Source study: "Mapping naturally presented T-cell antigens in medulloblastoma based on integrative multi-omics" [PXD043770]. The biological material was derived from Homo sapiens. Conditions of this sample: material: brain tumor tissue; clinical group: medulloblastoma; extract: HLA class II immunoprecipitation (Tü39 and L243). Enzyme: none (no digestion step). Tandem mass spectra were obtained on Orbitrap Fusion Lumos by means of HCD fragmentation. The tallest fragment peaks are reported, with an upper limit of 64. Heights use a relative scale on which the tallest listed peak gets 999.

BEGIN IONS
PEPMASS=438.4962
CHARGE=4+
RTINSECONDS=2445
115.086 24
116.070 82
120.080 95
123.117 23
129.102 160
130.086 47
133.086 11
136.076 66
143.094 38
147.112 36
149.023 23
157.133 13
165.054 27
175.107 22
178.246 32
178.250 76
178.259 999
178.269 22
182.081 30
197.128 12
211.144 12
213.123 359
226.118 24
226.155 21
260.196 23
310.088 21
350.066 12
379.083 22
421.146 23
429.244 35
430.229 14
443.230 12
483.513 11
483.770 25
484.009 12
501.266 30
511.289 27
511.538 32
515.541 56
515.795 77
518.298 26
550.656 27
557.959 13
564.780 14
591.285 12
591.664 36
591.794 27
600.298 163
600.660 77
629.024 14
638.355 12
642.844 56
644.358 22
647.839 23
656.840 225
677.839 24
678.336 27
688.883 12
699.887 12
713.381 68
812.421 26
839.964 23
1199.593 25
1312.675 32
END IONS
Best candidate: KKDEPKSGEEALIIPP
Match confidence: 0.99
Mods: none | Calculated mass: 1749.9513 Da | Precursor error: +2.5 ppm | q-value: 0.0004 | Protein: Integral membrane protein 2B (ITM2B, Q9Y287) | Protein positions: 16-31 | Taxon: Homo sapiens | Stretches of unproven order: D3-E4, P5-E10
Marked peaks: 213.123 is y2 | 656.840 is b12(2+) | 600.298 is b11(2+) | 129.102 is b2(2+) | 116.070 is y1 | 713.381 is b13(2+) | 1312.675 is b12 | 501.266 is b4 | 1199.593 is b11 | 647.839 is b12-18(2+) | 564.780 is b10(2+)